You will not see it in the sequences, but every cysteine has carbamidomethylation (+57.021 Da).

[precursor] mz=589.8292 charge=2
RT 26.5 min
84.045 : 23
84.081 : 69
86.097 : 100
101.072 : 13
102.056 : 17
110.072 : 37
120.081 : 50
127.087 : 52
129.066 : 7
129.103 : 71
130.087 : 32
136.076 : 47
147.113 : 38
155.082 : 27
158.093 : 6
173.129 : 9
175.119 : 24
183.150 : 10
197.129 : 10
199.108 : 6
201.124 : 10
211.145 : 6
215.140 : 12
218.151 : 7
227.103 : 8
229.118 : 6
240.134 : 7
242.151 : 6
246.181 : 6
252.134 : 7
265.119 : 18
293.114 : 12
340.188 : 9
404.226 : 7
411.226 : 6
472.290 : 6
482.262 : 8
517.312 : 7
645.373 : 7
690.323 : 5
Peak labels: 147.113 -> y1 | 218.151 -> y2 | 155.082 -> b2 | 252.134 -> b3 | 129.103 -> y1-H2O | 130.087 -> y1-NH3 | 201.124 -> y2-NH3 | 127.087 -> a2 | 242.151 -> int(AAV) | 340.188 -> int(EPI) | 411.226 -> int(PIEA) | 482.262 -> int(PIEAA) | 84.045 -> imm. E-H2O | 84.081 -> imm. K-NH3 | 86.097 -> imm. L/I | 102.056 -> imm. E
Possible sequences:
1. GPPEPIEAAVAK | very likely
Molecular formula: C53H87N13O17
Mass error: +8.1 ppm
Bonds covered: 4 of 11
Organism: Cavia porcellus
Residues the ladder does not order: G1-P2, E4-V10

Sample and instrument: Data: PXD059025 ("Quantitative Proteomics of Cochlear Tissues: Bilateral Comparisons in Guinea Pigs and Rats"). The study covers Rattus norvegicus and Cavia porcellus. Experimental condition: run type: fraction series; material: cochlea (whole tissue); health: healthy; extract: SDS-PAGE in-gel trypsin digest; fraction: gel slice 4. Protein digestion was performed with trypsin. Fragmentation by HCD; spectra measured on Q Exactive.